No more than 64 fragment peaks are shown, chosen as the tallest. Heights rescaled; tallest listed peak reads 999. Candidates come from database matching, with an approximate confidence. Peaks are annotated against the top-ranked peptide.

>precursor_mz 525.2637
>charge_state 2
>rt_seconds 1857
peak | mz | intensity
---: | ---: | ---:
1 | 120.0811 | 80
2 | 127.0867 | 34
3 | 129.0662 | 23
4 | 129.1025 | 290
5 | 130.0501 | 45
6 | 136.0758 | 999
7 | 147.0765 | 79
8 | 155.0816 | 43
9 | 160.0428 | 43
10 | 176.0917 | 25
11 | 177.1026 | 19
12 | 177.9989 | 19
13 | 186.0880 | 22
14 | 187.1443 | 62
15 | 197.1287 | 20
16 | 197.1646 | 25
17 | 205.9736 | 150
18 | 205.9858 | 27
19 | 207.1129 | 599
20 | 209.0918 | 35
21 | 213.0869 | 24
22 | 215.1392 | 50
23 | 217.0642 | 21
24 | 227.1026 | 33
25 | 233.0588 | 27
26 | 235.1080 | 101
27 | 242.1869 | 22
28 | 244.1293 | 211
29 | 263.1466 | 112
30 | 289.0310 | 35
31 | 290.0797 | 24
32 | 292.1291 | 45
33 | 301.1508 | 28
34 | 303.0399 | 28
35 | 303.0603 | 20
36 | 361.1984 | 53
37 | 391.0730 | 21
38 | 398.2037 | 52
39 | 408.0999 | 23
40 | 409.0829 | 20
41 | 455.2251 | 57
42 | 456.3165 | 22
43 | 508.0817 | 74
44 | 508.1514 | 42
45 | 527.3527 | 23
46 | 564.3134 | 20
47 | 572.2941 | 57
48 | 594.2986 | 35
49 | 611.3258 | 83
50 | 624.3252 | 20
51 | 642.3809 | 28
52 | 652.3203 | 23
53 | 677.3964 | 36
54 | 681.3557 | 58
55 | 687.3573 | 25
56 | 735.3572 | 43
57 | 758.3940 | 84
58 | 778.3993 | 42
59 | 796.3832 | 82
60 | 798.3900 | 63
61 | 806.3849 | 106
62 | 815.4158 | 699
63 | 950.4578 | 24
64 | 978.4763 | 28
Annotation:
y1 +Q: 147.08
y2 +P: 244.13
y3 +G: 301.15
y4 +P: 398.20
y5 +G: 455.23
y6 +R: 611.33
y7 +F: 758.39
y8 +G: 815.42
y9 +Y: 978.48
b2 +AY: 235.11
b3 +G: 292.13
b6 +FRG: 652.32
y1-18: 129.07
y1-17: 130.05
y2-17: 227.10
y6-17: 594.30
y8-17: 798.39
a2: 207.11
a6: 624.33
internal GP-28: 127.09
internal GP: 155.08
internal GFR: 361.20
Imm-F: 120.08
Imm-Y: 136.08
Shortlist:
  AYGFRGPGPQ (99%)
Monoisotopic mass: 1048.5090 Da
Error: +3.6 ppm
Share of listed intensity explained: 66%
Bond coverage: 9 of 9
Protein: Chromogranin-A (CHGA, P10645)
Protein's organism: Homo sapiens
Residues the ladder does not order: none

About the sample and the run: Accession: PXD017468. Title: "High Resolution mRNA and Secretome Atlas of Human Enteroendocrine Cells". Organism: Homo sapiens. Human gut organoids were induced to form enteroendocrine cells by transient NEUROG3 expression to map the hormones and peptides these cells secrete. Conditioned media from forskolin-stimulated organoids were split by a 10 kDa filter, and the endogenous peptide filtrate was analysed by LC-MS. Ileal enteroendocrine organoid secretomes are compared with control organoids in triplicate. Recorded for this sample: material: organoid conditioned medium; treatment: forskolin; dose: 10 µM; time: 24 h secretion after 5 days differentiation; extract: 10 kDa filtrate, endogenous peptides. Proteolytic enzyme: trypsin. Which instrument and fragmentation? Q Exactive HF and HCD.